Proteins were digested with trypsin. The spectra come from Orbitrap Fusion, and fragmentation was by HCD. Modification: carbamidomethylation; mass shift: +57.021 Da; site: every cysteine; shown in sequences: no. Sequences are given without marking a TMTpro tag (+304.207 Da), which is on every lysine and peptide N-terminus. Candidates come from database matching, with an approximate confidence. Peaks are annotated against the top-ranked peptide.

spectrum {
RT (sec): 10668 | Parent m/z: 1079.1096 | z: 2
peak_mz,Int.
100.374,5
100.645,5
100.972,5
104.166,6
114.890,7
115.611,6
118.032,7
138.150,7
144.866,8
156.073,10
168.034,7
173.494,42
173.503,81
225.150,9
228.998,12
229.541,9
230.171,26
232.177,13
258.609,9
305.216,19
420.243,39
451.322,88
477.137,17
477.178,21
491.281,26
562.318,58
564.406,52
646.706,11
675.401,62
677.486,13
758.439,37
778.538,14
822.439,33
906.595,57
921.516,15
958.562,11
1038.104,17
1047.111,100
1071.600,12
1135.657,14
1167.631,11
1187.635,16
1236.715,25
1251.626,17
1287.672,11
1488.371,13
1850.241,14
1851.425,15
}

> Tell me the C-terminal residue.
Lysine, symbol K.

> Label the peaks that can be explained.
451.32 is y1 | 564.41 is y2 | 677.49 is y3 | 778.54 is y4 | 906.60 is y6 | 1236.72 is y9 | 420.24 is b1 | 491.28 is b2 | 562.32 is b3 | 675.40 is b4 | 822.44 is b5 | 921.52 is b6 | 1251.63 is b9 | 758.44 is b5-CH4SO | 958.56 is b7-CH4SO | 1187.64 is b9-CH4SO | 1047.11 is precursor-CH4SO 2+ | 305.22 is intact tag

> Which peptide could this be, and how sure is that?
DAALM(ox)VTNDGATILK
Confidence: confident

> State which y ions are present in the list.
y1, y2, y3, y4, y6 and y9.